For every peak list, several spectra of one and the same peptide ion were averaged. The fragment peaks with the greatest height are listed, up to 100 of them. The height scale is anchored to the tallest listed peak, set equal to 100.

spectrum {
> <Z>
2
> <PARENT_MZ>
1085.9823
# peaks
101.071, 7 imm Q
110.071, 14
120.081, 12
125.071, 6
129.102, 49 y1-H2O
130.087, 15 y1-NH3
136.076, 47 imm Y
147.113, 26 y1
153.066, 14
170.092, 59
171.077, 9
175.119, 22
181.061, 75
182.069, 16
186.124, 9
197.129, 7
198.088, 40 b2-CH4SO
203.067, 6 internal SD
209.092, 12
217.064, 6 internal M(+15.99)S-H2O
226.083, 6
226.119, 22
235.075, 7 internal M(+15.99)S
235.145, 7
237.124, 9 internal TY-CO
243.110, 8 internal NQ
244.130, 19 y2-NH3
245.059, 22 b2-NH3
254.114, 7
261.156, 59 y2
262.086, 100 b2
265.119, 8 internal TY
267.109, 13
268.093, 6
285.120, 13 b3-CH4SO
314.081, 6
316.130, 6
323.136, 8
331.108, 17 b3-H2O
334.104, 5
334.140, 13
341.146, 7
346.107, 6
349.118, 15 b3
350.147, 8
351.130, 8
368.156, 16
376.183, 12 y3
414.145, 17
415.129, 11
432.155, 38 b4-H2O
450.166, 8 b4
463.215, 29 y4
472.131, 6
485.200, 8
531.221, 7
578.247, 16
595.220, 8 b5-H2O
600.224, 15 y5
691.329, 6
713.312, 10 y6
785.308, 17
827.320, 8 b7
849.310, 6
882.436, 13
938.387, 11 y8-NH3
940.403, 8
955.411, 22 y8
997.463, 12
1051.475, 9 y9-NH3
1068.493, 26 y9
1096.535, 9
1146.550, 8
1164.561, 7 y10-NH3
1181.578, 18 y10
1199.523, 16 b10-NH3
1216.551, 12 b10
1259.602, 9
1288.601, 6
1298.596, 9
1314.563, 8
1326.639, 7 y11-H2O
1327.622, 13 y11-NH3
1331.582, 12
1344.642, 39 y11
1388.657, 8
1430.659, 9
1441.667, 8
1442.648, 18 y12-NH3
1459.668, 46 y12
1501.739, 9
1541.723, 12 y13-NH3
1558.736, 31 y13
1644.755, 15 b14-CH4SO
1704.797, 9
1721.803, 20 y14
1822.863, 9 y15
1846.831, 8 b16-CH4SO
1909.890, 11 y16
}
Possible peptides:
  NM(+15.99)STYVDYIINQIDSDNK + a sodium ion in place of a proton (+21.982 Da) (site open): 0.99
Protein match: Outer membrane porin F (ompF, P02931) | Protein's organism: Escherichia coli

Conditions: This sample is of Escherichia coli origin. The peptide ions were fragmented by HCD.